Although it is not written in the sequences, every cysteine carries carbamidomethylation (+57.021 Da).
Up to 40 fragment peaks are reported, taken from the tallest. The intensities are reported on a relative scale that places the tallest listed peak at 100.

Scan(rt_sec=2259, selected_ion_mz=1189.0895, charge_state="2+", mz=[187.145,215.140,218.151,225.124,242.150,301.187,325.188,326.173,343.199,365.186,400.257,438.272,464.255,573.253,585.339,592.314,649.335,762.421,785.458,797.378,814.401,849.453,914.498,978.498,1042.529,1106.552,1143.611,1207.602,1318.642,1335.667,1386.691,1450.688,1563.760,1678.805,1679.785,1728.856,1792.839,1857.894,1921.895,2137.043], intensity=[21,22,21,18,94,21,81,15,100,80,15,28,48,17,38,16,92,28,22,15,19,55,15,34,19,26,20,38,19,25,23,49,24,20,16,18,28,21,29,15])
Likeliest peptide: IQTIENDLDQTQESLGQVM(ox)AK (0.99)
Modifications: oxidation on M19 | Elemental formula: C98H165N27O39S | Precursor error: +7.0 ppm | Share of listed intensity explained: 95% | Cleavages seen: 18 of 20 | From protein: Tropomyosin (P31816) | Order not fixed by the main ion series: I1-Q2, A20-K21
Fragment ions: {"218.151": "y2", "365.186": "y3", "464.255": "y4", "592.314": "y5", "649.335": "y6", "762.421": "y7", "849.453": "y8", "978.498": "y9", "1106.552": "y10", "1207.602": "y11", "1335.667": "y12", "1450.688": "y13", "1563.760": "y14", "1678.805": "y15", "1792.839": "y16", "1921.895": "y17", "242.150": "b2", "343.199": "b3", "814.401": "b7", "301.187": "y3-CH4SO", "400.257": "y4-CH4SO", "585.339": "y6-CH4SO", "785.458": "y8-CH4SO", "914.498": "y9-CH4SO", "1143.611": "y11-CH4SO", "1318.642": "y12-NH3", "1386.691": "y13-CH4SO", "1728.856": "y16-CH4SO", "1857.894": "y17-CH4SO", "225.124": "b2-NH3", "325.188": "b3-H2O", "326.173": "b3-NH3", "438.272": "b4-H2O", "797.378": "b7-NH3", "187.145": "int TI-CO", "215.140": "int TI"}

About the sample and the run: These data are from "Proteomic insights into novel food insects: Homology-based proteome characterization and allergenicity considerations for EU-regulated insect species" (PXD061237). Experimental condition: material: dried whole insect powder. The protein sample was treated with trypsin for digestion. Data acquired on Q Exactive HF.